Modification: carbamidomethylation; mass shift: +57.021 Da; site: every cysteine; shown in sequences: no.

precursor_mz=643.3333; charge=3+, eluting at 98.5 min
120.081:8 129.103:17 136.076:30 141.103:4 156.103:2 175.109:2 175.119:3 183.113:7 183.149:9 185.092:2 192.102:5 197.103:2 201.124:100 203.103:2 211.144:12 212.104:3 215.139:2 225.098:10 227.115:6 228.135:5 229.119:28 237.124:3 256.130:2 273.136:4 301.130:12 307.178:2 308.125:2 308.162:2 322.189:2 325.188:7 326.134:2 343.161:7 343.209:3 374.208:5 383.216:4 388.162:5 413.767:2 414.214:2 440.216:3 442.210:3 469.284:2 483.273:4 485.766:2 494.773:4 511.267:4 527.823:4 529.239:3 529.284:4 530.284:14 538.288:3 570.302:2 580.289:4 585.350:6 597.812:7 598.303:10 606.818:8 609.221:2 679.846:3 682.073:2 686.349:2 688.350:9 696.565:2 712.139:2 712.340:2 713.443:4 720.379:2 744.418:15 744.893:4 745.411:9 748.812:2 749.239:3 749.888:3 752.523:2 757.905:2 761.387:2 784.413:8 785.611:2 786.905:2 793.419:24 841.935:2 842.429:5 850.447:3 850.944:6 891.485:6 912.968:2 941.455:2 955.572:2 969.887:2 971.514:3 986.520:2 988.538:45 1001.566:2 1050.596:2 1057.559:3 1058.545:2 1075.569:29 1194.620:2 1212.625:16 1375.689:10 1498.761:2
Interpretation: DLNPLYHSPFTIFRHA
Confidence: 0.99
Other contenders: none
Molecular formula: C91H130N24O23 | Calculated mass: 1926.9741 Da | Explained intensity: 78% | Bond coverage: 13 of 15 | From protein: Zinc finger SWIM domain-containing protein 8-like (LOC113500792, A0A7E5WA18) | Precursor neutral mass: 1926.978 Da
Matched peaks: 201.124: a2; 988.538: y8; 136.076: imm Y; 1075.569: y9; 229.119: b2; 793.419: y13^2+; 1212.625: y10; 744.418: y6; 530.284: y4; 211.144: internal-PL; 301.130: internal-YH; 225.098: internal-HS; 598.303: y10-17^2+; 1375.689: y11; 183.149: internal-PL-28; 688.350: y11^2+; 120.081: imm F; 606.818: y10^2+; 784.413: y13-18^2+; 597.812: y10-18^2+; 325.188: internal-LNP; 343.161: b3; 850.944: y14^2+ iso1; 891.485: y7; 227.115: y2; 374.208: internal-PLY; 228.135: internal-LN; 842.429: b14-18^2+; 388.162: internal-YHS; 383.216: y3; 511.267: internal-PLYH; 529.284: y9-18^2+; 744.893: y12^2+; 494.773: y8^2+; 273.136: internal-YH-28; 1057.559: y9-18; 850.447: y14^2+; 212.104: internal-NP; 971.514: y8-17; 538.288: y9^2+; 440.216: b4; 414.214: internal-LYH; 1194.620: y10-18; 485.766: y8-18^2+; 215.139: internal-TI; 185.092: internal-SP; 1058.545: y9-17; 841.935: y14-17^2+; 326.134: b3-17; 322.189: y5^2+; 197.103: internal-HS-28

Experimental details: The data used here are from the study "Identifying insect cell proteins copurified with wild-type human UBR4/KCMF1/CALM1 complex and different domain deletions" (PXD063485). Organism: Trichoplusia ni. The enzyme used for digestion was Asp-N. MS2 spectra: HCD, acquired on Orbitrap Exploris 480.